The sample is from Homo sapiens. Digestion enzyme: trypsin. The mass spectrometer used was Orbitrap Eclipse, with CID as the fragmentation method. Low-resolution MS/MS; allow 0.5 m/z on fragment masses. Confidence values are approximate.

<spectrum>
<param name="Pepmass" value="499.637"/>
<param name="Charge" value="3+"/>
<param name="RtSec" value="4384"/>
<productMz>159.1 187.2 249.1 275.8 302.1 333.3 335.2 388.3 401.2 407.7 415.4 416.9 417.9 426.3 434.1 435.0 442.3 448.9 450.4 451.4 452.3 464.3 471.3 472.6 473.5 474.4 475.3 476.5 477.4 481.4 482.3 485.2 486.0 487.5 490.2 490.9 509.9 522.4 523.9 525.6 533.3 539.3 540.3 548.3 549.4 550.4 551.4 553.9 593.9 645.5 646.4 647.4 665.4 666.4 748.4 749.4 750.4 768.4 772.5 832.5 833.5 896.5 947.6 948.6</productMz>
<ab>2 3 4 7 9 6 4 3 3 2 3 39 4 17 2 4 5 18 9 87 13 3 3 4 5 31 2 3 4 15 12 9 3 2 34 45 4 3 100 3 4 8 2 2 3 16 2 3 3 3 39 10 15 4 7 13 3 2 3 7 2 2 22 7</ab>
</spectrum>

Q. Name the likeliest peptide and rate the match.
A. [+304.2071]-DILWDVK[+304.2071]
Confidence: firm, 99%

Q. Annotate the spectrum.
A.
m/z 159.1: imm(W)
m/z 275.8: y2++
m/z 416.9: b4++
m/z 426.3: y4++
m/z 451.4: y1+
m/z 452.3: y1+ isotope
m/z 474.4: b5++
m/z 523.9: b6++
m/z 533.3: b2+
m/z 539.3: y6++
m/z 550.4: y2+
m/z 551.4: y2+ isotope
m/z 646.4: b3+
m/z 665.4: y3+
m/z 666.4: y3+ isotope
m/z 832.5: b4+
m/z 947.6: b5+
m/z 948.6: b5+ isotope

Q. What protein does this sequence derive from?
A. Leucine--tRNA ligase, mitochondrial (LARS2, Q15031), residues 675 to 681.

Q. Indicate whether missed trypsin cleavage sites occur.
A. None were missed.